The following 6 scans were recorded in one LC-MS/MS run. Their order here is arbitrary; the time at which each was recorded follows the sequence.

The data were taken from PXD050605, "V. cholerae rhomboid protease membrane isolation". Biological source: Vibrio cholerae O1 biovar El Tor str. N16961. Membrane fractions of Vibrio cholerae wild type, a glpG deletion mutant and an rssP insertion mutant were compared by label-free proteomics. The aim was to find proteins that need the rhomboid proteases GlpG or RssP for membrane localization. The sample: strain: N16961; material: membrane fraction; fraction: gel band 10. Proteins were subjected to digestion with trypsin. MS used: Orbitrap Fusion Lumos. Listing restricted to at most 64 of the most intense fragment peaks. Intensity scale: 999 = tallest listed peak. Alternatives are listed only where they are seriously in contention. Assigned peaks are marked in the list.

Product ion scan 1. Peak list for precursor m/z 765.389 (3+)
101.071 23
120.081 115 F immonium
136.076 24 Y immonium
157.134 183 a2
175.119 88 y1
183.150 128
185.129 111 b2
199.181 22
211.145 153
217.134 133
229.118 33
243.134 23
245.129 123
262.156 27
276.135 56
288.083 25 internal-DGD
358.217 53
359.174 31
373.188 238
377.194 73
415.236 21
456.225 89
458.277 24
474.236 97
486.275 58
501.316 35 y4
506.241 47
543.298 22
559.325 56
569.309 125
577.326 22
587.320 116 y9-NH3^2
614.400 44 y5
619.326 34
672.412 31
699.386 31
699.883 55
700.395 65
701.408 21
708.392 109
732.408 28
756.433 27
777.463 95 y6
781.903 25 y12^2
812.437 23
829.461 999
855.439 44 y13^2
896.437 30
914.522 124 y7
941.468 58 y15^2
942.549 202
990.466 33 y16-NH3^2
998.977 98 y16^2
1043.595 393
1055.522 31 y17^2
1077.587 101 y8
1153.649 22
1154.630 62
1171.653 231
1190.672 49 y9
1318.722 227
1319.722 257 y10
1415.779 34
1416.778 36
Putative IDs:
  ALIDGDFNEELYHYINVLR	0.99
Probably co-isolated: IPFQTLPLIEAMR, charge 2, m/z 764.93; its peaks: 211.145 (b2), 377.194 (y3), 486.275 (b4), 506.241 (y4), 619.326 (y5), 732.408 (y6), 829.461 (y7), 942.549 (y8), 1043.595 (y9), 1171.653 (y10), 1318.722 (y11), 1415.779 (y12)
Recorded at 24.1 min

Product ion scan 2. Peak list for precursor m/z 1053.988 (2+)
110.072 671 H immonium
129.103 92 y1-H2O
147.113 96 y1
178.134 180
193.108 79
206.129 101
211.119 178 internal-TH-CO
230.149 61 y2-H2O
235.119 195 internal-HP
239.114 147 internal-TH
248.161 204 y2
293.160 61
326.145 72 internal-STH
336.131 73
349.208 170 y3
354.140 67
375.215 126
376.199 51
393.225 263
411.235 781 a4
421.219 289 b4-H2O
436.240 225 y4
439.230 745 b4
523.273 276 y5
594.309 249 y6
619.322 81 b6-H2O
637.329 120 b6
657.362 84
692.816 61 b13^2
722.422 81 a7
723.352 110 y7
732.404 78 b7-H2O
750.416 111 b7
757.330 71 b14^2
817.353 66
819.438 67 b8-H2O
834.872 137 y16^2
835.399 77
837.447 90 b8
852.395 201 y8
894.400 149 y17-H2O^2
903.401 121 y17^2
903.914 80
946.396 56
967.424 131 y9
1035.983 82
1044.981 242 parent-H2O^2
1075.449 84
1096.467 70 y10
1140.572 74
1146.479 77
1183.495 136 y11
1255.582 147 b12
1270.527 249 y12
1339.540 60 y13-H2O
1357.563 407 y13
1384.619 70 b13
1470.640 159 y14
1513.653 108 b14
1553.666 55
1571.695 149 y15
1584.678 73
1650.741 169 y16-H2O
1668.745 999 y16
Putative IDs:
  LSTHPTLSSSEDEEASSTTK	0.99
Recorded at 14.3 min

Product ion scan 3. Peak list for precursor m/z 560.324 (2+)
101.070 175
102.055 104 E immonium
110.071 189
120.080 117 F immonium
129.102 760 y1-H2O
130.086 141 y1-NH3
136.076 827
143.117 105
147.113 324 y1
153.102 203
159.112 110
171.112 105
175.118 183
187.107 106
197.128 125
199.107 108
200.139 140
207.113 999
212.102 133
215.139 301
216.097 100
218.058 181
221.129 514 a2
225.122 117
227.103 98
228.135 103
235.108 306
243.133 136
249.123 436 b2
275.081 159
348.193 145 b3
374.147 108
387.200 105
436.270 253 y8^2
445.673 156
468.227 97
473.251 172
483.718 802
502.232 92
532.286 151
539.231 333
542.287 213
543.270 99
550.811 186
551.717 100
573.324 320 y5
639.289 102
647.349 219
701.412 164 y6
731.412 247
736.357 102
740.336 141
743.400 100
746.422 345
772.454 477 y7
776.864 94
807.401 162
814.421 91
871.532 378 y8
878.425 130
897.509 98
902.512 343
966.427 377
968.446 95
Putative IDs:
  TFVAKPETVK	0.99
Recorded at 13.4 min

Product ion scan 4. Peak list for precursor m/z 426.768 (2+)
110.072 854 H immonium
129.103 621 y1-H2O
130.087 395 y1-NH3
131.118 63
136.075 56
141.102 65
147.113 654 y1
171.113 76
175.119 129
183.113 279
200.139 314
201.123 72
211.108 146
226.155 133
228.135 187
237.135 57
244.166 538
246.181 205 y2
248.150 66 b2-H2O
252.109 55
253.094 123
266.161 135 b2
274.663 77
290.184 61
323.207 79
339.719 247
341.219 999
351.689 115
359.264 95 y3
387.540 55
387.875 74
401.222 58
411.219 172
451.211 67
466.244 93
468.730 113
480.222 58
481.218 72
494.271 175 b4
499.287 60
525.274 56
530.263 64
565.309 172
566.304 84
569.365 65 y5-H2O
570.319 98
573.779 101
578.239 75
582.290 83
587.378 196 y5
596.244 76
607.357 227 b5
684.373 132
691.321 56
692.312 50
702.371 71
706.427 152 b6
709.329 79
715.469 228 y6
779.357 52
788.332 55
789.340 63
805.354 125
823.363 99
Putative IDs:
  HKLDLVK	0.99
Recorded at 12.9 min

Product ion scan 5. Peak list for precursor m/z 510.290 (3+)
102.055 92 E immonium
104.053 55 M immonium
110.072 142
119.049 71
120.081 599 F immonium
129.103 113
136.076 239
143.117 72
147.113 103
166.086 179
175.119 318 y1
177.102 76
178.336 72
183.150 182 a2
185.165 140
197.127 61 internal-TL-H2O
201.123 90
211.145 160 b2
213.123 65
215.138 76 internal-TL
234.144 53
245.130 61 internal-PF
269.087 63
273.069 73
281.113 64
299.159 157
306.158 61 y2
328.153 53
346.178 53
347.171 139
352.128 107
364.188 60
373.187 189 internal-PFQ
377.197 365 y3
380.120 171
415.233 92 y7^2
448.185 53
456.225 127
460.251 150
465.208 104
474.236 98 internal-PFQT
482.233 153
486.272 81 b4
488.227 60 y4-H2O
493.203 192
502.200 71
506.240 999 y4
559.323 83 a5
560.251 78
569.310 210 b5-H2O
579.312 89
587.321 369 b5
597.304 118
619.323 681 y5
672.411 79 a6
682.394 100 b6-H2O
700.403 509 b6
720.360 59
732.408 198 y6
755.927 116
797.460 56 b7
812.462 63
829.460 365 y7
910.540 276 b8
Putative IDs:
  IPFQTLPLIEAMR	0.99
Recorded at 24.1 min

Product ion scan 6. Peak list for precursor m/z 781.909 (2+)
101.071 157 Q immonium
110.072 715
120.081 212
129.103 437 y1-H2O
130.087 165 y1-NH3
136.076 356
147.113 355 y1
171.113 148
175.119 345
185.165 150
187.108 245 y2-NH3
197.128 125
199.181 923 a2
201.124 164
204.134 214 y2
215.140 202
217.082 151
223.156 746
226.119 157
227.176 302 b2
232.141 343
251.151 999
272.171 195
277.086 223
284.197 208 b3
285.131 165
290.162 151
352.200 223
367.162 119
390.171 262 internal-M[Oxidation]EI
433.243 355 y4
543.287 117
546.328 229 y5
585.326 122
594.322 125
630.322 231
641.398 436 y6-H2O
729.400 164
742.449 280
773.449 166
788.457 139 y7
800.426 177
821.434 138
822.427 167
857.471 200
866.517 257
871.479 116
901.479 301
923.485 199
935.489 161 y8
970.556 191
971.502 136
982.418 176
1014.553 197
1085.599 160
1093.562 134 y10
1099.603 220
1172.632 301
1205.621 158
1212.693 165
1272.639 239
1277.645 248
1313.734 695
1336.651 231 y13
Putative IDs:
  LIGADSAM[Oxidation]EIITQGK	0.99
Recorded at 21.0 min